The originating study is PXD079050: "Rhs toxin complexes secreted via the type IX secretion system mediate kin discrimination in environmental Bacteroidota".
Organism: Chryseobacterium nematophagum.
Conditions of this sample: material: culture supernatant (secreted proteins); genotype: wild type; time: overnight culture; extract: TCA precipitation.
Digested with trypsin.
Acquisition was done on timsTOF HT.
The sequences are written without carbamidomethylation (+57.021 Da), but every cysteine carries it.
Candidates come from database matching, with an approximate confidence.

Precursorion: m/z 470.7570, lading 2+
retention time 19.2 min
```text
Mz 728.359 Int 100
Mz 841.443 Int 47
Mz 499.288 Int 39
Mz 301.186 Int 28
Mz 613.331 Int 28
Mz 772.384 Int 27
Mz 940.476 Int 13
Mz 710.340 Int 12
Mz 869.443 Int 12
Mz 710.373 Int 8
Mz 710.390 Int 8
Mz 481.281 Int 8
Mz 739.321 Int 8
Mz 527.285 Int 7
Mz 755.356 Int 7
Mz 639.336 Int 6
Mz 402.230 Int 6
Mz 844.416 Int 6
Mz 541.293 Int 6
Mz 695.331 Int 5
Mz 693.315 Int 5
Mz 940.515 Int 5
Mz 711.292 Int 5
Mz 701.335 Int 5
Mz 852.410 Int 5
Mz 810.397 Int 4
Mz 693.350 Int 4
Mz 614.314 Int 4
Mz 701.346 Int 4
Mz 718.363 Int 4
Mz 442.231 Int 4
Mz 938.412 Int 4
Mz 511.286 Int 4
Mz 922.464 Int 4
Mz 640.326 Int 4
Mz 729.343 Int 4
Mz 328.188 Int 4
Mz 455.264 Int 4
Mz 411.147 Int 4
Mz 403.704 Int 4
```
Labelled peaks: y3 = 301.186; y4 = 402.230; y5 = 499.288; y6 = 613.331; y7 = 728.359; y8 = 841.443; b3 = 328.188; b4 = 442.231; b6 = 640.326; y5-18 = 481.281; y7-18 = 710.340; precursor = 940.515
Proposed peptide: VIDNPTPGK
Probability correct: 0.99
Species: Chryseobacterium nematophagum
Observed mass: 939.499 Da